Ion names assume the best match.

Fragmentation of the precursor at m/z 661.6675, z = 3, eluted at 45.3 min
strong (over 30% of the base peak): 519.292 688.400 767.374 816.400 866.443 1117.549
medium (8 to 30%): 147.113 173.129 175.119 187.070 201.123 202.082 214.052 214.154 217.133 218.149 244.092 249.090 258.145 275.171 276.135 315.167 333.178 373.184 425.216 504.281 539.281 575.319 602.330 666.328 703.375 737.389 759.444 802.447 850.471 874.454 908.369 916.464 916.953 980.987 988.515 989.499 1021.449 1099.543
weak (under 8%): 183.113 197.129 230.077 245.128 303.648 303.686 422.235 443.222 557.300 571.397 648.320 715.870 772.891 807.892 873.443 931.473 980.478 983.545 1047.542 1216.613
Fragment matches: 519.292 (y4), 767.374 (y6), 1117.549 (b11), 688.400 (b6), 866.443 (y7), 666.328 (y5), 703.375 (y6-CH4SO), 988.515 (b10), 147.113 (y1), 759.444 (b7), 575.319 (b5), 201.123 (internal VT), 187.070 (internal DA), 373.184 (internal PFQ), 802.447 (y7-CH4SO), 244.092 (internal ADG), 275.171 (y2), 425.216 (y7-NH3 2+), 173.129 (internal VT-CO), 249.090 (internal TM(ox)), 258.145 (y2-NH3), 504.281 (b4), 276.135 (internal FQ), 602.330 (y5-CH4SO), 1099.543 (b11-H2O), 217.133 (internal PF-CO), 230.077 (internal DGG), 183.113 (internal VT-H2O), 245.128 (internal PF), 1216.613 (b12), 422.235 (y3)
Ranked matches:
#1 KLFDALADGGEVTM(ox)PFQK: high
PTMs: oxidation on M14
Elemental formula: C89H139N21O28S
Explained intensity: 69%
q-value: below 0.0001
Order not shown by the fragments: K1-D4, D8-G10

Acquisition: Biological source: Burkholderia sp. H5.7(2011). Sample conditions: strain: SRS-46; genome: SAMN08567954; material: cells; treatment: untreated (no uranium); dose: 0 µM uranium; time: 1 day; medium: 4 M medium with 0.04% yeast extract. Digested with trypsin. Instrument of acquisition: Q Exactive.